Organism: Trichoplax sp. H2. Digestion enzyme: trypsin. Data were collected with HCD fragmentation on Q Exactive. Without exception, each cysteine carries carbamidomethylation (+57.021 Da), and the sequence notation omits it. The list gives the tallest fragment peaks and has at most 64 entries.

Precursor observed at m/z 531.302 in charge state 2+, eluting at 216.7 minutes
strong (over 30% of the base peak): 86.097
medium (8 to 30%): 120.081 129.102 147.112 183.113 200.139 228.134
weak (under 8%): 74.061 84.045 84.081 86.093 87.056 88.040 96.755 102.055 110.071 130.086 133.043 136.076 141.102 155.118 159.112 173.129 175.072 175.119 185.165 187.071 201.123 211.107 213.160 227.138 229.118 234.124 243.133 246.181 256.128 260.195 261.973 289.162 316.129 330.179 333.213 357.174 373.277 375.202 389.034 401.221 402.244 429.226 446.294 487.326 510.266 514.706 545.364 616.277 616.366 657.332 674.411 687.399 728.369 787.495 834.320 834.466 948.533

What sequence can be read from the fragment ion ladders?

Precursor m/z 531.302 at 2+ works out to 1060.589 Da neutral mass.

y ions, from the C-terminus, starting at water plus a proton (19.018):
y1 147.112: +128.094 = K
y2 260.195: +113.083 = L/I
y3 373.277: +113.082 = L/I
y4 487.326: +114.049 = N
y5 616.366: +129.040 = E
y6 687.399: +71.033 = A
y7 834.466: +147.067 = F
Delta mass, final y ion to intact peptide (MH+): 227.13 = a mass that would fit A + R, or L/I + N, or Q + V

The b ladder begins at 1.007 (a proton) and is read from the N-terminus:
b2 228.134: +227.127 = a mass that would fit A + R, or L/I + N, or Q + V
b3 375.202: +147.068 = F

Reading, N- to C-terminus: {227.127}FAENLLK (unresolved stretches are given as masses). I and L are not distinguished.

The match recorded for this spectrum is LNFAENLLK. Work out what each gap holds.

LN weighs 227.127, for the gap of 227.127.
Whole peptide: calculated 1060.592 Da, measured 1060.589.

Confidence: 99%
Matched peaks: 84.045 [immonium E-H2O] | 84.081 [immonium K-NH3] | 86.097 [immonium L/I] | 87.056 [immonium N] | 102.055 [immonium E] | 120.081 [immonium F] | 129.102 [y1-H2O+] | 130.086 [y1-NH3+] | 147.112 [y1+] | 200.139 [a2+] | 211.107 [b2-NH3+] | 228.134 [b2+] | 260.195 [y2+] | 357.174 [int ENL] | 373.277 [y3+] | 375.202 [b3+] | 487.326 [y4+] | 616.366 [y5+] | 687.399 [y6+] | 834.466 [y7+]